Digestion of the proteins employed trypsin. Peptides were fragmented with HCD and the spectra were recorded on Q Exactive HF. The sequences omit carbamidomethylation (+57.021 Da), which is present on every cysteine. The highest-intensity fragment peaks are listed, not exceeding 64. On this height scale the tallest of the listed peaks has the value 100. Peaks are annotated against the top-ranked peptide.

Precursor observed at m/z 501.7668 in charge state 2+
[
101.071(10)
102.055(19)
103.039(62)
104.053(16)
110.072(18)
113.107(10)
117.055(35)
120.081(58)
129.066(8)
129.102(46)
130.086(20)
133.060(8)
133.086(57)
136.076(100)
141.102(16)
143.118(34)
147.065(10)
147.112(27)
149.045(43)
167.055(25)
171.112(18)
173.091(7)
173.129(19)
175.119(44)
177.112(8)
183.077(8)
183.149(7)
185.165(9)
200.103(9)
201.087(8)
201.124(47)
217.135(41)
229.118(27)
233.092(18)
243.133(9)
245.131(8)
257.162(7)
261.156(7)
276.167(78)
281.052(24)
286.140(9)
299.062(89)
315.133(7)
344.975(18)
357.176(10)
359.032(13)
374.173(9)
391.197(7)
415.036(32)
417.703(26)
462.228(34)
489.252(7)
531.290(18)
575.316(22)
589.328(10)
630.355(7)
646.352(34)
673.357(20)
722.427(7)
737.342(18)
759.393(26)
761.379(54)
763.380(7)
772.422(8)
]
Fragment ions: 175.119 = y(1) +R; 276.167 = y(2) +T; 391.197 = y(3) +D; 462.228 = y(4) +A; 575.316 = y(5) +L; 646.352 = y(6) +A; 761.379 = y(7) +D; 129.066 = b(2) +AG; 357.176 = b(4) +LD; 101.071 = a(2); 286.140 = internal GLD
Putative peptide: AGLDALADTR [near certain]
Mods: none; Theoretical neutral mass: 1001.5142 Da; Share of listed intensity explained: 20%; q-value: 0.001; Neutral mass: 1001.519 Da; Order taken from the database: A1-G2